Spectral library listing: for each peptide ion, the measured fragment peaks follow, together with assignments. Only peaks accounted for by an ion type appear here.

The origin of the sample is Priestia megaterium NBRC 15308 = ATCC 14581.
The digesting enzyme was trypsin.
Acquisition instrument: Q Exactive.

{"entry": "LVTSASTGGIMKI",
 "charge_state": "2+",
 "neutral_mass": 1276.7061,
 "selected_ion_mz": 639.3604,
 "ions": {"104.053": [23, "Imm-M"], "131.082": [15, "internal SA-CO"], "159.076": [17, "internal SA"], "161.092": [59, "internal TS-CO"], "171.076": [123, "internal TS-H2O"], "185.165": [1000, "a2+"], "189.087": [35, "internal TS"], "201.123": [58, "internal VT"], "213.160": [283, "b2+"], "228.134": [30, "internal GGI"], "243.171": [27, "y2-NH3+"], "260.144": [105, "internal MK"], "260.197": [124, "y2+"], "314.207": [28, "b3+"], "391.236": [47, "y3+"], "618.362": [24, "y6+"], "719.410": [18, "y7+"], "806.443": [51, "y8+"], "877.476": [26, "y9+"], "964.515": [17, "y10+"], "1065.558": [38, "y11+"]}}
Chance of being right: 99%

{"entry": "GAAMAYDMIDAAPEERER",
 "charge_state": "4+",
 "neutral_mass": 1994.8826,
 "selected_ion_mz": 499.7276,
 "ions": {"143.081": [91, "internal AA"], "159.076": [146, "internal DA-CO"], "175.119": [400, "y1+"], "187.071": [178, "internal DA"], "200.103": [130, "b3+"], "230.634": [69, "y3++"], "240.135": [174, "internal AAP"], "259.095": [79, "internal EE"], "369.176": [75, "internal AAPE"], "589.305": [209, "y4+"], "593.294": [73, "y10++"], "798.373": [398, "y6-NH3+"], "815.401": [562, "y6+"], "886.438": [175, "y7+"], "957.474": [1000, "y8+"], "1072.502": [530, "y9+"], "1316.615": [159, "y11+"]}}
Chance of being right: 99%

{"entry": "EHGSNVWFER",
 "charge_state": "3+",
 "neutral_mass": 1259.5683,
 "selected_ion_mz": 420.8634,
 "ions": {"110.072": [211, "Imm-H"], "120.081": [232, "Imm-F"], "158.093": [64, "y1-NH3+"], "159.092": [1000, "Imm-W"], "175.119": [560, "y1+"], "249.098": [252, "b2-H2O+"], "267.108": [96, "b2+"], "304.162": [139, "y2+"], "306.119": [90, "b3-H2O+"], "451.229": [529, "y3+"], "507.193": [137, "b5-H2O+"], "525.205": [87, "b5+"], "620.281": [75, "y4-NH3+"], "637.308": [166, "y4+"]}}
Chance of being right: 99%